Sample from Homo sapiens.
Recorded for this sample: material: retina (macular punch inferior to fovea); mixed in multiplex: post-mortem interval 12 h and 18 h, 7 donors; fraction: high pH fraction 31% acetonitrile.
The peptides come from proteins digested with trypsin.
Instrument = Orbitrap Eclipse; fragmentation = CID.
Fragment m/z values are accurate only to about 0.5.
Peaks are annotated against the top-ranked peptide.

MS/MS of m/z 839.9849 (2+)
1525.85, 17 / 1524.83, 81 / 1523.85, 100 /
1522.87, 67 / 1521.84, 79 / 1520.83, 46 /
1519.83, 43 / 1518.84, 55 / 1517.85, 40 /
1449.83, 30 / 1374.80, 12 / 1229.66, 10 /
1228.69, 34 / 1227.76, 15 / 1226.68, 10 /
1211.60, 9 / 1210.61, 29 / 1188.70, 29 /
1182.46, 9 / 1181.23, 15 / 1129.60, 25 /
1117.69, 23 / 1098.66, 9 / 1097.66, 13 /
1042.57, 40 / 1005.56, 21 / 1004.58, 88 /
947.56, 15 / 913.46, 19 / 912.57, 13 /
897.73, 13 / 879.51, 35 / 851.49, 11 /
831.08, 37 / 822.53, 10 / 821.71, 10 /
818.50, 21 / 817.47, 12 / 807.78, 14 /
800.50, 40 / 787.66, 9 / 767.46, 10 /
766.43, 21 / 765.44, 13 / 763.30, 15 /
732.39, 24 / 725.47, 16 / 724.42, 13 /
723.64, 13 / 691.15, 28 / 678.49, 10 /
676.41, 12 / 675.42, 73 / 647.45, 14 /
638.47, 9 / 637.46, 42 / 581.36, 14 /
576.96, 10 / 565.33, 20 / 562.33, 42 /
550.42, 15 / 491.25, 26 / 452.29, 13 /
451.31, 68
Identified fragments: 451.31 = y1, 550.42 = y2, 637.46 = y3, 800.50 = y4, 947.56 = y5, 1004.58 = y6, 1117.69 = y7, 1188.70 = y8, 491.25 = b2, 562.33 = b3, 675.42 = b4, 732.39 = b5, 879.51 = b6, 1042.57 = b7, 1129.60 = b8, 1228.69 = b9, 1210.61 = b9-H2O, 647.45 = a4, 851.49 = a6, 831.08 = prec-H2O^2+, 452.29 = y1 iso1, 638.47 = y3 iso1, 676.41 = b4 iso1, 1005.56 = y6 iso1, 1211.60 = b9-H2O iso1, 1229.66 = b9 iso1
Best hit: (tmtpro)-GEAIGFYSVK(tmtpro)
Estimated probability: 0.99
Calculated mass: 1677.9587 Da
Matched intensity: 45%
Cleavages seen: 8 of 9
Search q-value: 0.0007
Neutral mass: 1677.955 Da
Order not fixed by the main ion series: G1-E2